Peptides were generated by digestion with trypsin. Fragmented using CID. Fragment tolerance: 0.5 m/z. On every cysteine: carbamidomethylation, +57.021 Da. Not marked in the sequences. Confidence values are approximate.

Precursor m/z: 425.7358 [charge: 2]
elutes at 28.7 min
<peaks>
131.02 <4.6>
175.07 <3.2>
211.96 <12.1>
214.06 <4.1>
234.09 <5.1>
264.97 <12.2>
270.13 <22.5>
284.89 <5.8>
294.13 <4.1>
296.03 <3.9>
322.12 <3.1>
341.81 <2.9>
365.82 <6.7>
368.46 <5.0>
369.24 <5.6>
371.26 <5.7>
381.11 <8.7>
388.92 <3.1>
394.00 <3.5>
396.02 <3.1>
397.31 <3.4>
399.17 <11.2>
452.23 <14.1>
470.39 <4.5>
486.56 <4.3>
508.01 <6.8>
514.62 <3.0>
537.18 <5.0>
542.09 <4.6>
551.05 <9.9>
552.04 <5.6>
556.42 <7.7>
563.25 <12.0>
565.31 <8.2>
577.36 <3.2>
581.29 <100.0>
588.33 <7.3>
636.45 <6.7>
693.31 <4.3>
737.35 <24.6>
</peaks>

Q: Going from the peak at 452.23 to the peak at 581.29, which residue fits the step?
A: The step is 129.06; glutamate (E) has residue mass 129.04 and matches it.

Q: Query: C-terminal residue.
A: Lysine (K)

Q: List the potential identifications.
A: LK(+27.99)EAFSK
ID confidence: 90%

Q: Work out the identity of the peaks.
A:
234.09	y2 +SK
452.23	y4 +AF
581.29	y5 +E
737.35	y6 +K(+27.99)
369.24	y6++
270.13	b2 +LK(+27.99)
399.17	b3 +E
563.25	y5-H2O
371.26	a3
381.11	y3 or b3-H2O